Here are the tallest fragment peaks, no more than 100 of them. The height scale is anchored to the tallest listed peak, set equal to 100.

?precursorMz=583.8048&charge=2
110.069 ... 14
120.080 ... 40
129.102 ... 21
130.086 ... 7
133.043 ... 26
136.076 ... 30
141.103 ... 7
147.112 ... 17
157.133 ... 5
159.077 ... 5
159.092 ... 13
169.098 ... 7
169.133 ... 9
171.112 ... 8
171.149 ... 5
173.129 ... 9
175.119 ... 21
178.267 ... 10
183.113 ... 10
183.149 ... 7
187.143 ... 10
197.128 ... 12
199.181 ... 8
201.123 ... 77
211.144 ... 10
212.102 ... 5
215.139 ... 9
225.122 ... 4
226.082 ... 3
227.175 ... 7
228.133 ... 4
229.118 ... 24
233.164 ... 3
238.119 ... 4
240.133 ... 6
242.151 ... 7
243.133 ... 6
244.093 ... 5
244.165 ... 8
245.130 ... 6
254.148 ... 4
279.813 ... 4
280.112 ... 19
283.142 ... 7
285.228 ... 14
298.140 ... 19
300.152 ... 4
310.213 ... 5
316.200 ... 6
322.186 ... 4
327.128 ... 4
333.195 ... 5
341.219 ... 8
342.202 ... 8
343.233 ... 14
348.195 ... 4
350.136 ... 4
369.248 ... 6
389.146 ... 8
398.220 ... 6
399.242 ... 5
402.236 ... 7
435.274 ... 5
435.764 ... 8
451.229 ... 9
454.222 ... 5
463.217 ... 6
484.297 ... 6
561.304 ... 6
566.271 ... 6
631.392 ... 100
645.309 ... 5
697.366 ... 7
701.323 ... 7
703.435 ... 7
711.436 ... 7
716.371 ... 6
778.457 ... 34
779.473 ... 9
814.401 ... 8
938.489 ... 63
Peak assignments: 631.392 = y5 | 201.123 = a2 | 938.489 = y7 | 120.080 = Imm-F | 778.457 = y6 | 133.043 = Imm-C(cam) | 229.118 = b2 | 175.119 = y1 | 389.146 = b3 | 316.200 = y5++ | 310.213 = PVL internal | 435.274 = y3 | 322.186 = y2
Top candidate: DIC(cam)FPVLFR
Assignment confidence: 99%
PTMs: carbamidomethylation on C3; Chemical formula: C55H83N13O13S; Theoretical neutral mass: 1165.5954 Da; Mass error: -0.3 ppm; Explained intensity: 43%; Backbone bonds with an ion: 6 of 8; Source protein: Glutathione S-transferase (g.22680, A0A1B6ESX0); Residues: 113-121; Neutral mass: 1165.595 Da; Residues the ladder does not order: D1-I2, P5-V6

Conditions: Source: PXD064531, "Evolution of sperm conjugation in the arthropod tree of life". Sample details: organism: Cuerna striata; material: spermatostyles (pooled from several males); extract: SDS-PAGE gel slice, in-gel tryptic digest; fraction: gel slice 2. Proteolysis: trypsin. The mass spectrometer used for acquisition was Orbitrap Fusion Lumos.